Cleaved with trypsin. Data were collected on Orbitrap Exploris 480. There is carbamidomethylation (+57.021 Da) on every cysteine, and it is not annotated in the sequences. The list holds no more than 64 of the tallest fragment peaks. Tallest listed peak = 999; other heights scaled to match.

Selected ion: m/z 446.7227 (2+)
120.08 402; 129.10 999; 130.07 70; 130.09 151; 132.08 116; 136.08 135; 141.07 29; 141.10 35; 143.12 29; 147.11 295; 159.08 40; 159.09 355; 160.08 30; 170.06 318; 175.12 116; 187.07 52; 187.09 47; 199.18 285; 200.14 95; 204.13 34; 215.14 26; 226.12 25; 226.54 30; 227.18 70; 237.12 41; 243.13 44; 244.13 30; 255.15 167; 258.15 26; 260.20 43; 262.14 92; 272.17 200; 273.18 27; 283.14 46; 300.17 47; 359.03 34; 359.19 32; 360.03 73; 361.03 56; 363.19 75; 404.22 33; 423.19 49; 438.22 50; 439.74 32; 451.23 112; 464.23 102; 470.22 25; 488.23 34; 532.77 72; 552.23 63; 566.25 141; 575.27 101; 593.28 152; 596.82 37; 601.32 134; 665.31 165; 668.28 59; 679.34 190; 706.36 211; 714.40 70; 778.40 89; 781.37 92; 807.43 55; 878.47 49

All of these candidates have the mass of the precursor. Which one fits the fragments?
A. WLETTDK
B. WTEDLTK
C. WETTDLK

Candidate A.

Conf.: 99%
Marked peaks:
- 129.10: y1-18
- 159.09: immonium W
- 147.11: y1
- 706.36: y6
- 272.17: a2
- 593.28: y5
- 130.09: y1-17
- 464.23: y4
- 575.27: y5-18
- 262.14: y2
- 363.19: y3
- 300.17: b2
- 244.13: y2-18
Likely co-fragmented peptide: FKGEAKLDFER, 3+, precursor 447.24. Ions: y1 175.12, y3 451.23, y4 566.25, y5 679.34, y6 807.43, y7 878.47